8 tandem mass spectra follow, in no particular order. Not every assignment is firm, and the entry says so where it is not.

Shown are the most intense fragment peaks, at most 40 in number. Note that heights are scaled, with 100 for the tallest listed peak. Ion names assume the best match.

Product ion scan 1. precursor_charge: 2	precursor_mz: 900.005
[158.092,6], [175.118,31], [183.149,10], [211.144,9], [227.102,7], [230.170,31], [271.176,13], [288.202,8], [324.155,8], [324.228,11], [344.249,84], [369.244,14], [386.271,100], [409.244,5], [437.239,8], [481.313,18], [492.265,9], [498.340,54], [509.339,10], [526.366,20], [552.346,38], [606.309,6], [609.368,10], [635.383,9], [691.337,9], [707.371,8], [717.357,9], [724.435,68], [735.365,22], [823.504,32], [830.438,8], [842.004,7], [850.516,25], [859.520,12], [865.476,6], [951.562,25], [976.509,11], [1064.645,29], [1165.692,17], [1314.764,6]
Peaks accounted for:
mz,ion
175.12,y1
288.20,y2
498.34,y4
724.44,y6
823.50,y7
951.56,y8
1064.65,y9
1165.69,y10
707.37,y12^2
386.27,b1
735.37,b4
976.51,b6
158.09,y1-NH3
271.18,y2-NH3
481.31,y4-NH3
609.37,y5-H2O
717.36,b4-H2O
830.44,b5-H2O
183.15,int PI-CO
211.14,int PI
227.10,int PE
324.16,int PEP
324.23,int PIL
437.24,int PEPI
230.17,cleaved tag
Match: (+229.16)-RPC(+47.98)TIQVPEPILR
Confidence in the match: high, 90%

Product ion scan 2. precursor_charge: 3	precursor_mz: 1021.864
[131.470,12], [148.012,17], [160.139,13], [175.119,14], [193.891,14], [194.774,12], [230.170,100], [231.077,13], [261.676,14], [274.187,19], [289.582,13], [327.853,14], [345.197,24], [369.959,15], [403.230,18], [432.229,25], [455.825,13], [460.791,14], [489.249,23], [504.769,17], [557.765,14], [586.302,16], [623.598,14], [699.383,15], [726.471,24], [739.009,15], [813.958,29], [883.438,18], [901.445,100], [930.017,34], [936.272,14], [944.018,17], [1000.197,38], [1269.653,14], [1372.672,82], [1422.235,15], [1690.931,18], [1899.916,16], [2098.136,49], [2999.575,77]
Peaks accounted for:
mz,ion
175.12,y1
274.19,y2
403.23,y3
345.20,b1
432.23,b2
489.25,b3
586.30,b4
699.38,b5
901.45,b7
1269.65,b11
813.96,b12^2
944.02,b14^2
1372.67,y12-CH4SO
2098.14,y17-CH4SO
883.44,b7-H2O
1000.20,prec-CH4SO^3
726.47,int PITGK(+229.16)
230.17,cleaved tag
Match: (+229.16)-DSGPLSDPITGK(+229.16)PYM(+15.99)PLSEAEEVR picked at isotope +1
Confidence in the match: moderate, 75%
Other possibilities: (+229.16)-DSGPLSDPITGK(+229.16)PYMP(+15.99)LSEAEEVR picked at isotope +1, very low, 20%

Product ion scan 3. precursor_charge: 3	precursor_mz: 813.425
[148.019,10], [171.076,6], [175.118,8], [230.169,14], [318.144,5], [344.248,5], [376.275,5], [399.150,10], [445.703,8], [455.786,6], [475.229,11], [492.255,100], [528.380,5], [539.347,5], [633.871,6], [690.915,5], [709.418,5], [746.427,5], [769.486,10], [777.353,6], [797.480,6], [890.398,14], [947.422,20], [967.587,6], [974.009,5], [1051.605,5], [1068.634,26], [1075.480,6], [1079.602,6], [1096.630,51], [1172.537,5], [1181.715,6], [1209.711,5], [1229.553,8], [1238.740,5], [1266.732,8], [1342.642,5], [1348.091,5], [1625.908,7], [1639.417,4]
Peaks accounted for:
mz,ion
175.12,y1
492.26,y4
777.35,y7
890.40,y8
445.70,y8^2
947.42,y9
1075.48,y10
1172.54,y11
1229.55,y12
1342.64,y13
797.48,b6
455.79,b7^2
967.59,b8
1096.63,b9
1209.71,b10
1266.73,b11
633.87,b11^2
746.43,b13^2
974.01,b18^2
475.23,y4-NH3
539.35,b3-NH3
709.42,b5-NH3
1079.60,b9-NH3
528.38,a3
769.49,a6
1068.63,a9
1181.72,a10
1238.74,a11
171.08,int P(+15.99)G
318.14,int P(+15.99)GF
399.15,int P(+15.99)P(+15.99)GD
230.17,cleaved tag
Match: (+229.16)-RGLP(+15.99)GALGEIGPQGP(+15.99)P(+15.99)GDP(+15.99)GFR
Confidence in the match: moderate, 70%

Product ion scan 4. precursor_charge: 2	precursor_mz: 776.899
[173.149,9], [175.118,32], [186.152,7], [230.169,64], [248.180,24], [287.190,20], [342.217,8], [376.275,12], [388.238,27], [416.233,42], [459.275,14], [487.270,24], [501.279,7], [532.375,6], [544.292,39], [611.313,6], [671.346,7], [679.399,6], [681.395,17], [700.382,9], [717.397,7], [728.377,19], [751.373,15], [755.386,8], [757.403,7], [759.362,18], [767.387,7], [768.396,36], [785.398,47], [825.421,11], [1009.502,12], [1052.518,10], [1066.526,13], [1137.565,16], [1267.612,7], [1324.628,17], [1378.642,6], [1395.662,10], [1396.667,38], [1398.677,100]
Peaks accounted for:
mz,ion
175.12,y1
501.28,y5
671.35,y7
768.40,y8
825.42,y9
1009.50,y11
1066.53,y12
1137.57,y13
287.19,b1
416.23,b2
487.27,b3
544.29,b4
728.38,b6
785.40,b7
1052.52,b10
751.37,y8-NH3
767.39,b7-H2O
388.24,a2
459.28,a3
700.38,a6
757.40,a7
230.17,cleaved tag
Match: (+229.16)-GEAGPSGPP(+15.99)GPTGAR
Confidence in the match: moderate, 75%

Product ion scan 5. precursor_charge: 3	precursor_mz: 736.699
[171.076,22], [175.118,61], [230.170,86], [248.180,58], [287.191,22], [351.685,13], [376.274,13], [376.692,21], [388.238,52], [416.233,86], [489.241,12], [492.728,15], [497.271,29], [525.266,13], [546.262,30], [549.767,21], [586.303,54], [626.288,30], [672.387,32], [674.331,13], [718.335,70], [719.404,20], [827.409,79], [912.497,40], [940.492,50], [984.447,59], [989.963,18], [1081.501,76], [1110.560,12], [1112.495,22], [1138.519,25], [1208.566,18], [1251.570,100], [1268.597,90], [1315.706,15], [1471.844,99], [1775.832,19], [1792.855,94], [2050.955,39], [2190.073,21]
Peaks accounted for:
mz,ion
175.12,y1
489.24,y5
546.26,y6
351.69,y7^2
549.77,y11^2
1268.60,y13
1792.86,y19
287.19,b1
416.23,b2
586.30,b4
827.41,b7
940.49,b8
1110.56,b10
984.45,y10-NH3
492.73,y10-NH3^2
1081.50,y11-NH3
1138.52,y12-NH3
1251.57,y13-NH3
626.29,y13-NH3^2
1775.83,y19-NH3
388.24,a2
912.50,a8
171.08,int P(+15.99)G
525.27,int P(+15.99)GPSGL
230.17,cleaved tag
Match: (+229.16)-GEP(+15.99)GPSGLP(+15.99)GPP(+15.99)GERGGP(+15.99)GSR
Confidence in the match: moderate, 75%

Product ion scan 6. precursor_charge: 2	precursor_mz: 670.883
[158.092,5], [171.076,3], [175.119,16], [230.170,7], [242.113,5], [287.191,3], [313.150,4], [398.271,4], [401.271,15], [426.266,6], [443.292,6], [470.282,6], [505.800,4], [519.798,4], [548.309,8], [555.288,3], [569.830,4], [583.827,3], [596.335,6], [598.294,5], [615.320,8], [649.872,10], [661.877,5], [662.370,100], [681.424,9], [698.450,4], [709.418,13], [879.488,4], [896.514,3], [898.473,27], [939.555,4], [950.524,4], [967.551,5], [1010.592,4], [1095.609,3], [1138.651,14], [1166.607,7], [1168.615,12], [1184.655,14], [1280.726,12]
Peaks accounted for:
mz,ion
175.12,y1
615.32,y7
898.47,y10
287.19,b1
443.29,b2
896.51,b7
967.55,b8
519.80,b9^2
1095.61,b10
548.31,b10^2
583.83,b11^2
158.09,y1-NH3
598.29,y7-NH3
426.27,b2-NH3
596.34,b4-NH3
709.42,b5-NH3
879.49,b7-NH3
950.52,b8-NH3
939.56,a8
661.88,prec-H2O^2
662.37,prec-NH3^2
171.08,int P(+15.99)G
242.11,int P(+15.99)GA
313.15,int P(+15.99)GAA
230.17,cleaved tag
Match: (+229.16)-GRP(+15.99)GLP(+15.99)GAAGAR
Confidence in the match: moderate, 75%

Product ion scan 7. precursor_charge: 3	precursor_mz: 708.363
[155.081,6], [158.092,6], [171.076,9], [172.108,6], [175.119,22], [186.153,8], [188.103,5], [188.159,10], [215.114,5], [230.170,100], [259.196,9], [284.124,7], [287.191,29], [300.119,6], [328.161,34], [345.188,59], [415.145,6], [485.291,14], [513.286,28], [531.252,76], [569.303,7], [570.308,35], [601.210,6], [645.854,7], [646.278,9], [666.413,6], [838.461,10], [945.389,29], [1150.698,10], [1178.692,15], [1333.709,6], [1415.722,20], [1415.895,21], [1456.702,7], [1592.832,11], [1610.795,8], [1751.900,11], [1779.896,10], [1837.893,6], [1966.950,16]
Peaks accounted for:
mz,ion
175.12,y1
345.19,y3
531.25,y5
646.28,y6
945.39,y9
1610.80,y14
287.19,b1
513.29,b3
570.31,b4
1178.69,b8
1592.83,b12
158.09,y1-NH3
215.11,y2-NH3
328.16,y3-NH3
259.20,a1
485.29,a3
1150.70,a8
155.08,int GP
171.08,int P(+15.99)G
284.12,int PEG
300.12,int P(+15.99)GE
415.15,int P(+15.99)GED
601.21,int P(+15.99)GEDGE
230.17,cleaved tag
Match: (+229.16)-GPEGPPGK(+229.16)P(+15.99)GEDGEP(+15.99)GR
Confidence in the match: moderate, 70%

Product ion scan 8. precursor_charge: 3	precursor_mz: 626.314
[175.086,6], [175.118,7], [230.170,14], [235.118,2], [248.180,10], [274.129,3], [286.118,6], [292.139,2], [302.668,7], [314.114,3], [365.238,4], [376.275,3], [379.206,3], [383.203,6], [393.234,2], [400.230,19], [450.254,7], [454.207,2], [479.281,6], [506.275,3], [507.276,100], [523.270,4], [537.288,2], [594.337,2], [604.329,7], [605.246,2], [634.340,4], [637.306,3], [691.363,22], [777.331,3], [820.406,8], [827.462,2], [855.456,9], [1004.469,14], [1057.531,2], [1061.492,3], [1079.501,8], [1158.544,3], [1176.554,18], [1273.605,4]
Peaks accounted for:
mz,ion
175.12,y1
400.23,y3
537.29,y4
634.34,y5
691.36,y6
820.41,y7
1079.50,y9
1176.55,y10
1273.61,y11
637.31,y11^2
393.23,b1
450.25,b2
507.28,b3
604.33,b4
855.46,b7
1057.53,b8
383.20,y3-NH3
1004.47,y8-H2O
1061.49,y9-H2O
1158.54,y10-H2O
365.24,a1
479.28,a3
827.46,a7
235.12,int PH
292.14,int GPH
454.21,int PPGW(+15.99)
230.17,cleaved tag
Match: (+229.16)-YGGPPPGW(+15.99)EGPHPQR
Confidence in the match: high, 85%
From protein: RNA-binding protein 47 (Rbm47, Q91WT8)
Taxon: Mus musculus

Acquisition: Material from Mus musculus was analysed. Organ cryosections UV-crosslinked (254 nm) or not, lysed, poly(A) RNPs captured on LNA2.T beads and RNase-eluted; SP3 digestion, TMT10plex labelling, high-pH fractionation; nano-LC C18 on Orbitrap Fusion Lumos, positive DDA. The digest was prepared with trypsin. The instrument used was Orbitrap Fusion Lumos.